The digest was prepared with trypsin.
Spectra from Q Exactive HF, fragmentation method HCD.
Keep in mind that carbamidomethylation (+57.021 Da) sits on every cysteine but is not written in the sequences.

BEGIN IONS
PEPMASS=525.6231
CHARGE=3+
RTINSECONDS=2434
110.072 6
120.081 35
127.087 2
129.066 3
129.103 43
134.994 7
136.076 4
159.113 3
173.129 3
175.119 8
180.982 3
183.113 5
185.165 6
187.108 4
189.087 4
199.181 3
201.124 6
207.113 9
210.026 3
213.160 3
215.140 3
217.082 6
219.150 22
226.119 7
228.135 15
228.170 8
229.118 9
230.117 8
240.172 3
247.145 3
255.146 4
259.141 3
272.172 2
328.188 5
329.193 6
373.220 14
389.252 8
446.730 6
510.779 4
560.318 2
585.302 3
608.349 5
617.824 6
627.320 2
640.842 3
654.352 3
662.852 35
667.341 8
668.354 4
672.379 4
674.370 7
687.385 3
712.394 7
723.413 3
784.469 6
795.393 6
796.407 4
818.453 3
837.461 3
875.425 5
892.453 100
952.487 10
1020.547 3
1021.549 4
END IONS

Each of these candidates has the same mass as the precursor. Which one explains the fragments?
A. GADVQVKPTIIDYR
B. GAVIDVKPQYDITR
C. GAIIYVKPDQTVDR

Answer: B, GAVIDVKPQYDITR. Ion matches (b and y): 2 for A, 13 for B and 2 for C.

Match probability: 0.99
Ions assigned: 175.119 [y1], 389.252 [y3], 667.341 [y5], 795.393 [y6], 892.453 [y7], 446.730 [y7^2+], 1020.547 [y8], 510.779 [y8^2+], 560.318 [y9^2+], 617.824 [y10^2+], 674.370 [y11^2+], 129.066 [b2], 228.135 [b3], 259.141 [y2-NH3], 875.425 [y7-NH3], 585.302 [b11-NH3^2+], 328.188 [int VID], 136.076 [immonium Y]